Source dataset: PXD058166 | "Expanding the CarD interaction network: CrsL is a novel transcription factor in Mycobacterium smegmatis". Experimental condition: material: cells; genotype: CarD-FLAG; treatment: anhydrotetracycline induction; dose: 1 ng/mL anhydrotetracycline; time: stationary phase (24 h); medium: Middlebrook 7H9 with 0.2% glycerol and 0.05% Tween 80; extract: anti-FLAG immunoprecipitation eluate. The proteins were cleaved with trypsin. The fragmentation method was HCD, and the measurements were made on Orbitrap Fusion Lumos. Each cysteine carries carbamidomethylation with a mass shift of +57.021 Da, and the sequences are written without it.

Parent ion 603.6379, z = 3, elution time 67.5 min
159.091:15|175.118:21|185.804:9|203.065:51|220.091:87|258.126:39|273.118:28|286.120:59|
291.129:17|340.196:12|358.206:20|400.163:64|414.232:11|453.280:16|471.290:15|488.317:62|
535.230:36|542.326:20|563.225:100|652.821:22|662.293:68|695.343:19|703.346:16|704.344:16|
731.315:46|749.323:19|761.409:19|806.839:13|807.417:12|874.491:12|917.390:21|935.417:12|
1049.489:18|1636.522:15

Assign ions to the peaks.
220.091	y2 +SN
291.129	y3 +A
761.409	y7
874.491	y8 +I
286.120	b2 +[+26.0157]-VC
400.163	b3 +N
563.225	b4 +Y
662.293	b5 +V
749.323	b6 +S
652.821	b10(2+)
703.346	b11(2+) +T
203.065	y2-17
273.118	y3-18
731.315	b6-18
917.390	b7-18
258.126	a2
535.230	a4
340.196	int. KQT-18
358.206	int. KQT
414.232	int. QTIA
471.290	int. IKQT
159.091	imm(W)

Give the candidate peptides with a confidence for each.
[+26.0157]-VCNYVSWIKQTIASN - good

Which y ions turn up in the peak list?
y2, y3, y7 and y8.

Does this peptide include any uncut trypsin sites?
The number of missed sites is 1: after K9.